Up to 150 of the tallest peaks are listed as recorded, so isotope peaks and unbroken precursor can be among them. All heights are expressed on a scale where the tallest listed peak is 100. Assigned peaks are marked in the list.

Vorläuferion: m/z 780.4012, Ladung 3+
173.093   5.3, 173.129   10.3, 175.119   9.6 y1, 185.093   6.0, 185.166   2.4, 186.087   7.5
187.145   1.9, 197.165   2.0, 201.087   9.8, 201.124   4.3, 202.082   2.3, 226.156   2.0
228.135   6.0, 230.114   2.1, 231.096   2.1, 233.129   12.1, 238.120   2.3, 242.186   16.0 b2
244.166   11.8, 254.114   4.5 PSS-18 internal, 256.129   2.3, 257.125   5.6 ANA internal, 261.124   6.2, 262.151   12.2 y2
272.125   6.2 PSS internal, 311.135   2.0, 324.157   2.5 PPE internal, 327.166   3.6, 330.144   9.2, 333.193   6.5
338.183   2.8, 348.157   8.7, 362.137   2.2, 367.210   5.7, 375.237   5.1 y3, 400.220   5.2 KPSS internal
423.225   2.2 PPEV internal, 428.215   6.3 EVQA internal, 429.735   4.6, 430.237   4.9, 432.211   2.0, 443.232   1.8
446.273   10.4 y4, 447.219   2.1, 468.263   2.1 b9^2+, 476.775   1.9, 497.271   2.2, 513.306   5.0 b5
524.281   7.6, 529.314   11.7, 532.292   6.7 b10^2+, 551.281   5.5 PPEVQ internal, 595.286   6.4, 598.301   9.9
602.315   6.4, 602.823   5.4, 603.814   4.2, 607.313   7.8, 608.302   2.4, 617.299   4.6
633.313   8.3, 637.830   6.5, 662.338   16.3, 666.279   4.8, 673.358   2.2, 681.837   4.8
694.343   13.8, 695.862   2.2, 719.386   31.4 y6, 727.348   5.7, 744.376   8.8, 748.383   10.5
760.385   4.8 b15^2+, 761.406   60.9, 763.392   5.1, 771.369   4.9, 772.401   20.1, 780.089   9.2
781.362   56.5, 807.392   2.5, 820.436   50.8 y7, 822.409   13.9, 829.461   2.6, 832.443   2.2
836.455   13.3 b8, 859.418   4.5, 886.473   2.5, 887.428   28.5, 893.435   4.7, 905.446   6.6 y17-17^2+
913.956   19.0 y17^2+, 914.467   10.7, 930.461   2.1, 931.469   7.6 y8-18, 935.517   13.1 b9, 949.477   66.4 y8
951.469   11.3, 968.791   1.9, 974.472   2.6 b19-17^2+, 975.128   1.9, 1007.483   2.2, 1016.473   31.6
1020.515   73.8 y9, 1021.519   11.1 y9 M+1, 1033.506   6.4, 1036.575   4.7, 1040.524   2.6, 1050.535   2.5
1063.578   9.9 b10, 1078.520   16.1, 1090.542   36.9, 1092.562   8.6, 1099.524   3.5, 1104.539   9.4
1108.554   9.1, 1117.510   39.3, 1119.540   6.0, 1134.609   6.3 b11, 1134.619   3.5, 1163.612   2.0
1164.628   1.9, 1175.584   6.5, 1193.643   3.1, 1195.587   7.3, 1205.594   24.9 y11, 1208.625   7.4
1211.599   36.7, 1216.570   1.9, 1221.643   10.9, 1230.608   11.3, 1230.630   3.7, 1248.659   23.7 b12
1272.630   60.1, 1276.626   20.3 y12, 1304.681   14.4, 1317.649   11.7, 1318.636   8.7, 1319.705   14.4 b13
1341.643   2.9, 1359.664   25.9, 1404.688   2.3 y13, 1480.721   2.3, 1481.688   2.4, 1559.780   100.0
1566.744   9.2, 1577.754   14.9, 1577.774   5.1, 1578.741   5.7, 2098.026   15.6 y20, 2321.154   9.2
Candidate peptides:
- LKPSSPPEVQANAAETLC(+57.02)AISR [0.90]
Modifications: carbamidomethylation on C18; Molecular formula: C99H167N29O34S; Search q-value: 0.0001

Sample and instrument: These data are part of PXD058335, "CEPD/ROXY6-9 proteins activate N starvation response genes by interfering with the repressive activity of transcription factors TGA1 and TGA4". Derived from Arabidopsis thaliana. Sample details: strain: Col-0; material: root; treatment: biotin 150 µM, 1 h; extract: streptavidin pull-down of biotinylated proteins. The peptides come from proteins digested with trypsin. The instrument in this experiment was Q Exactive HF. Fragments with a clear isotope pattern were recalculated as singly charged ions.